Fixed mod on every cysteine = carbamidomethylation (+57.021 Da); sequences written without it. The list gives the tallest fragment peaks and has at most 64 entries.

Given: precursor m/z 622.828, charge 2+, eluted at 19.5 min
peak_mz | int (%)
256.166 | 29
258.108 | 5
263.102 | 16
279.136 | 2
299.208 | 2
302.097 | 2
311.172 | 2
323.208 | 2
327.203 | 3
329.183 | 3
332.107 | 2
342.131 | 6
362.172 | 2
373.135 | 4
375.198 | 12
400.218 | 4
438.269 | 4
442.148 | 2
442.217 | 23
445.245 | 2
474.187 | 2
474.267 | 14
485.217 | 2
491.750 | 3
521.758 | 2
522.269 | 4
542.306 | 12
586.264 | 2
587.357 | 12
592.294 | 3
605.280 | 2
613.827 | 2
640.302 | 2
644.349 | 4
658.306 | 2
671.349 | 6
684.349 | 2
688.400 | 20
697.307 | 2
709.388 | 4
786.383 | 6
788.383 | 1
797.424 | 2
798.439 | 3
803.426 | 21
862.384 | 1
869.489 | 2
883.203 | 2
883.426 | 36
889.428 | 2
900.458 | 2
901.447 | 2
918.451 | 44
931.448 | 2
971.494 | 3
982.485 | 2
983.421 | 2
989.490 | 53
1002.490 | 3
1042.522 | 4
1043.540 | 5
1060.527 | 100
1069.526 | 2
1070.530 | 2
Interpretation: AIAADDTLVEAR (confidence 99%)
Chemical formula: C52H89N15O20
Calculated mass: 1243.6408 Da
Share of listed intensity explained: 61%
Organism: Myxococcus xanthus
Interpreted peaks:
* 1060.53 = y(10)
* 989.49 = y(9)
* 918.45 = y(8)
* 256.17 = b(3)
* 803.43 = y(7)
* 688.40 = y(6)
* 474.27 = y(4)
* 375.20 = y(3)
* 258.11 = AAD internal
* 1042.52 = y(10)-H2O
* 373.14 = AADD internal
* 327.20 = b(4)
* 658.31 = b(7)
* 521.76 = y(10)-H2O++
* 302.10 = ADD internal
* 613.83 = p-H2O++
* 1070.53 = b(11)
* 299.21 = a(4)
* 332.11 = DDT internal

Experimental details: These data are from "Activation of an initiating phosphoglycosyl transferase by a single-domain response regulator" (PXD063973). In terms of species, the sample is from Myxococcus xanthus DK 1622. Sample details: strain: DK1622 background; material: cells. The protein sample was treated with trypsin for digestion. Acquisition details: instrument Orbitrap Exploris 480, fragmentation HCD.